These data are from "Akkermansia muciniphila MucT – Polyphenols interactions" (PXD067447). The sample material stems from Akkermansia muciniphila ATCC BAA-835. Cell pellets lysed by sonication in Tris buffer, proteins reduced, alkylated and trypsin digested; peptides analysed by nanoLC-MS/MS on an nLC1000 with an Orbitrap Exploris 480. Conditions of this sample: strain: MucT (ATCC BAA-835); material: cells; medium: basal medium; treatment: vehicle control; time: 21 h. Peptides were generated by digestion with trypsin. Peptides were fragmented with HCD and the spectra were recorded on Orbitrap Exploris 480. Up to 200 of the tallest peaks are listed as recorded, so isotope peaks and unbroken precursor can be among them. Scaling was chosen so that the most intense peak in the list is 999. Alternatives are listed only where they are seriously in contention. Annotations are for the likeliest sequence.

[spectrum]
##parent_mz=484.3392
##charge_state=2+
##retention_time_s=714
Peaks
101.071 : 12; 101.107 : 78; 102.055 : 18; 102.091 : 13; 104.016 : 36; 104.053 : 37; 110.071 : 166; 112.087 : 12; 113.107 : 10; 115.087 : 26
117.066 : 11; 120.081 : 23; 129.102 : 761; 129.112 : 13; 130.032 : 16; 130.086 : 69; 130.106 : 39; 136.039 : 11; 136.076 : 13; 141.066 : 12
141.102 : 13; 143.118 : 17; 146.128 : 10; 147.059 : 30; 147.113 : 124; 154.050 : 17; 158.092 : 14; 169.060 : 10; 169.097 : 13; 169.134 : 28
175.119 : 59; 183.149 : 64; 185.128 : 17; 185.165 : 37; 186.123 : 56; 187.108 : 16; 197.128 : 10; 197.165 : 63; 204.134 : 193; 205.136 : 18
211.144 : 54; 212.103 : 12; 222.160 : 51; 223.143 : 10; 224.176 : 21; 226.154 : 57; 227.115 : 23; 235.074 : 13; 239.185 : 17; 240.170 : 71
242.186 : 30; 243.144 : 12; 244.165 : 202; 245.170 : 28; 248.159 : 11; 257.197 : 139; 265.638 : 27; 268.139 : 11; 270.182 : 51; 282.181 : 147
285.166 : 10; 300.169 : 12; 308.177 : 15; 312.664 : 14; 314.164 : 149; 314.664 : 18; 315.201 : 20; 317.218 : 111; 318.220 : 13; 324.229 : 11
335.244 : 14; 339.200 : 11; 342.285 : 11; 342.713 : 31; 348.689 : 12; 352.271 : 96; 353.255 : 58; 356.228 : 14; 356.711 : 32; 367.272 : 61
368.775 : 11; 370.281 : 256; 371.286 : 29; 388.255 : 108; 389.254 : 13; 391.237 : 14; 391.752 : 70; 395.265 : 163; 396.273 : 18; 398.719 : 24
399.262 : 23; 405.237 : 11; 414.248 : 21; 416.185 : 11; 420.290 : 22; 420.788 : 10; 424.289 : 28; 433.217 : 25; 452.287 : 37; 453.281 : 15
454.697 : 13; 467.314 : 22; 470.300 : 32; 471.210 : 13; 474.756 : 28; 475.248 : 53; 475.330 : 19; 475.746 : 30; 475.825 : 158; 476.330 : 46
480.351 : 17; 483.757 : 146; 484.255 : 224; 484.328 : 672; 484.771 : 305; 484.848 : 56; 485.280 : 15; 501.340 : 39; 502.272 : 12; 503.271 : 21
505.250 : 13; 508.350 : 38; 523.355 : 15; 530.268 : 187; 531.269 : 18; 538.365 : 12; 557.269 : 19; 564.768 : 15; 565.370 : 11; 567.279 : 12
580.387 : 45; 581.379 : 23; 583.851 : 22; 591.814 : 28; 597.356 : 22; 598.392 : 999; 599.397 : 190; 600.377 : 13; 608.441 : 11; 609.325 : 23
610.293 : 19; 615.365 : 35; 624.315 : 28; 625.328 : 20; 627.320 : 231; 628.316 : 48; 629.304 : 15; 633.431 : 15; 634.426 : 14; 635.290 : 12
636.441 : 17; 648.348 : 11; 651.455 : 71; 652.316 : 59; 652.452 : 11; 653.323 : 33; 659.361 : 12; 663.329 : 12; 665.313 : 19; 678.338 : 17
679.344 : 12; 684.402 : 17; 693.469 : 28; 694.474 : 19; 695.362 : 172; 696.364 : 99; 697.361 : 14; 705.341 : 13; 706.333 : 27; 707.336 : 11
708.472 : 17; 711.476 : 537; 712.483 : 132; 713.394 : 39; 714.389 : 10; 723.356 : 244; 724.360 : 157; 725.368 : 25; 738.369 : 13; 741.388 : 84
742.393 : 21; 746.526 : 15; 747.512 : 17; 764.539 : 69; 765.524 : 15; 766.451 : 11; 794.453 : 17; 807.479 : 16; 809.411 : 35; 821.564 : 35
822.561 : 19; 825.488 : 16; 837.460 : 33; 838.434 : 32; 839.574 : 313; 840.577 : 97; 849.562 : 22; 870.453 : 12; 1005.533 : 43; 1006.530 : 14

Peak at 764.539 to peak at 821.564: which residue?
The gap comes to 57.025. The residue that fits is glycine (G), residue mass 57.021.

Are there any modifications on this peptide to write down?
No, none to report.

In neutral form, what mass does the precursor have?
Take the m/z, subtract 1.00728, multiply what remains by 2, and you get 966.664 Da.

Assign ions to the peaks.
m/z 147.113: y_1
m/z 204.134: y_2
m/z 317.218: y_3
m/z 388.255: y_4
m/z 501.340: y_5
m/z 598.392: y_6
m/z 711.476: y_7
m/z 839.574: y_8
m/z 420.290: y_8²⁺
m/z 257.197: b_2
m/z 370.281: b_3
m/z 651.455: b_6
m/z 764.539: b_7
m/z 821.564: b_8
m/z 129.102: y_1-H2O
m/z 130.086: y_1-NH3
m/z 186.123: y_2-H2O
m/z 187.108: y_2-NH3
m/z 239.185: b_2-H2O
m/z 240.170: b_2-NH3
m/z 352.271: b_3-H2O
m/z 353.255: b_3-NH3
m/z 634.426: b_6-NH3
m/z 746.526: b_7-H2O
m/z 747.512: b_7-NH3
m/z 101.107: a_1
m/z 342.285: a_3
m/z 475.330: precursor-H2O²⁺
m/z 475.825: precursor-NH3²⁺
m/z 183.149: internal-IP-CO
m/z 185.128: internal-LA
m/z 211.144: internal-IP
m/z 242.186: internal-KI
m/z 282.181: internal-PLA
m/z 324.229: internal-IPL
m/z 395.265: internal-IPLA
m/z 452.287: internal-PLALG
m/z 205.136: y_2 13C
m/z 318.220: y_3 13C
m/z 371.286: b_3 13C
m/z 420.788: y_8²⁺ 13C
m/z 476.330: precursor-NH3²⁺ 13C
m/z 599.397: y_6 13C
m/z 712.483: y_7 13C
m/z 822.561: b_8 13C
m/z 840.577: y_8 13C

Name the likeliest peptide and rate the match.
- KKIPLALGK (confidence 0.99)
Another precursor seems to contribute: QRYGFAPK (2+, m/z 483.76): y_2 244.165, b_2 285.166, y_3 315.201, b_4 505.250, b_5 652.316, b_6 723.356